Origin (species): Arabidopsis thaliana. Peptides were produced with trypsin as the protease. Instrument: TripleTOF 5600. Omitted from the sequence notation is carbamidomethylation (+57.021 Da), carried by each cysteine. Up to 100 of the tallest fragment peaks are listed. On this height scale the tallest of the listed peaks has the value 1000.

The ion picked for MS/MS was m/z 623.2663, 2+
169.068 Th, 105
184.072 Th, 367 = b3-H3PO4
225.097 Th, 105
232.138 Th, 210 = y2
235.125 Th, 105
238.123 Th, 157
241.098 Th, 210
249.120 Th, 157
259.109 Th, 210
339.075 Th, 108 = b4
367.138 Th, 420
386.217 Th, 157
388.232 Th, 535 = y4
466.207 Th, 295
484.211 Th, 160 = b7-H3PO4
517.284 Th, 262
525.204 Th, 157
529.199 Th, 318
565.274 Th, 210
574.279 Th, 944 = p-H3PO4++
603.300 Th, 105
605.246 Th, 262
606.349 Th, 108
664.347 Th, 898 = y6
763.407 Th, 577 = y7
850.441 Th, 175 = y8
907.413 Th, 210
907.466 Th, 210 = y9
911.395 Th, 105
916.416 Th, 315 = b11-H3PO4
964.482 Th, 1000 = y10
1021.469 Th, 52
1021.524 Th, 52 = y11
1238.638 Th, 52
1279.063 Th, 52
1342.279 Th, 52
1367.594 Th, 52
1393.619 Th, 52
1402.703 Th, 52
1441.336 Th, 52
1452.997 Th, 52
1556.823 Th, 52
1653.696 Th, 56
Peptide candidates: {"S(+79.97)GGGGSVFEGVGR": 0.99}
Mods: phosphorylation on S1
Formula: C48H77N16O21P
Matched intensity: 57%
Bond coverage: 8 of 12
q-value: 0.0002
Neutral mass: 1244.518 Da
Residues the ladder does not order: S1-G2, F8-E9, G10-V11, G12-R13